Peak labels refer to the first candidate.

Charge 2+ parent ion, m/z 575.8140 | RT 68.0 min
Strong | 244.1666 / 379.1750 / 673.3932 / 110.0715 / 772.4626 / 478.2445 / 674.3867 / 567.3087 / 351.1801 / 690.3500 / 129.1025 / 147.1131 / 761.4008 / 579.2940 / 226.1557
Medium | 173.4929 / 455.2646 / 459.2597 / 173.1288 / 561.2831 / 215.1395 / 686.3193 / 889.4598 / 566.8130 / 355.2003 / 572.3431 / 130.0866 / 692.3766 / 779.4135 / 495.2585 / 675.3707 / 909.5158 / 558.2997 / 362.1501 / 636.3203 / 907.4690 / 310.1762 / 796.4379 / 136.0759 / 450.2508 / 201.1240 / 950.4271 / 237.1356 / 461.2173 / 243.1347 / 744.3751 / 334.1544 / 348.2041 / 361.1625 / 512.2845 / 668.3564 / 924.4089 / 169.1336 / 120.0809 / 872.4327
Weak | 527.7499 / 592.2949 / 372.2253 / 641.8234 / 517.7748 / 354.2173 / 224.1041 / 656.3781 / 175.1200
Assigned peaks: 147.1131: y1; 244.1666: y2; 372.2253: y3; 459.2597: y4; 572.3431: y5; 673.3932: y6; 772.4626: y7; 909.5158: y8; 455.2646: y8++; 512.2845: y9++; 379.1750: b3; 478.2445: b4; 579.2940: b5; 692.3766: b6; 779.4135: b7; 907.4690: b8; 129.1025: y1-H2O; 130.0866: y1-NH3; 226.1557: y2-H2O; 354.2173: y3-H2O; 355.2003: y3-NH3; 224.1041: b2-H2O; 361.1625: b3-H2O; 362.1501: b3-NH3; 461.2173: b4-NH3; 561.2831: b5-H2O; 761.4008: b7-H2O; 889.4598: b8-H2O; 351.1801: a3; 450.2508: a4; 566.8130: parent-H2O++; 567.3087: parent-NH3++; 173.1288: int(VT-CO); 201.1240: int(VT); 215.1395: int(TL); 237.1356: int(HV); 110.0715: imm H
What it could be:
#1 [+27.9949]-VNHVTLSQPK (0.85)
Modified residues: formylation on the N-terminus
Formula: C50H83N15O16
Monoisotopic mass: 1149.6142 Da
Error: -0.7 ppm
Explained intensity: 77%
Cleavages seen: 9 of 9
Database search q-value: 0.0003
Source protein: Beta-2-microglobulin (B2M, P61769)
Protein positions: 102-111
Measured neutral mass: 1149.613 Da
Residues whose order the peaks leave open: none

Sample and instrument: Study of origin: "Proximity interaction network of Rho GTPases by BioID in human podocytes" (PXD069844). The sample analysed here came from Homo sapiens. Recorded for this sample: material: immortalized podocytes, streptavidin pulldown; treatment: BioID bait Rac1; genotype: wild type. Proteins were subjected to digestion with trypsin. Data were collected on Orbitrap Fusion.